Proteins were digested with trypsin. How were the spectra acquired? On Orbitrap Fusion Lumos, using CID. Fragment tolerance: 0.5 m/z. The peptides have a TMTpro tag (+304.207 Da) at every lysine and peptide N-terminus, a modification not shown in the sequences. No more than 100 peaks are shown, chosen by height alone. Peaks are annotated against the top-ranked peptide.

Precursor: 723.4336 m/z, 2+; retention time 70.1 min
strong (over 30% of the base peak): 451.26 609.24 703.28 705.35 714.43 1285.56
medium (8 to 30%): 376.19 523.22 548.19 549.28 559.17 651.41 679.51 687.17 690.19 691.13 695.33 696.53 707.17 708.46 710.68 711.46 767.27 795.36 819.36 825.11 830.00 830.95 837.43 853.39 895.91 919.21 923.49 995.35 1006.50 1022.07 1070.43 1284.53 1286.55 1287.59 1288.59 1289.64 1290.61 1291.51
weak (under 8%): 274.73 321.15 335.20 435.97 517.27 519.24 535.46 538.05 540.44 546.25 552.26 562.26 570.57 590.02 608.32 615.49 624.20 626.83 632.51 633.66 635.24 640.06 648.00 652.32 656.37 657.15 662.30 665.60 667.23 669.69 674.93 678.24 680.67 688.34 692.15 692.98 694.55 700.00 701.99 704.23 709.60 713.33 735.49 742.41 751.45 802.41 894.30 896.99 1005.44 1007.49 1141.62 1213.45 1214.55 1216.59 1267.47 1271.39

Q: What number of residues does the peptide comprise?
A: Peptide length = 8 residues.

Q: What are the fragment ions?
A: 376.19: b1; 451.26: y1; 523.22: b2; 552.26: y2; 609.24: y3; 651.41: b3; 652.32: b3 isotope; 708.46: y4; 709.60: y4 isotope; 714.43: precursor-H2O++; 795.36: y5; 819.36: b5-H2O; 837.43: b5; 894.30: b6; 923.49: y6; 995.35: b7; 1070.43: y7

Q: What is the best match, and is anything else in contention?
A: AFQSVGTK
Confidence: 0.99

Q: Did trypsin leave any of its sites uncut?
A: It has none.

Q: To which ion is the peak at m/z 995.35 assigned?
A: The ion observed at m/z 995.35 is b7. It represents the first 7 residues (AFQSVGT), charge 1+.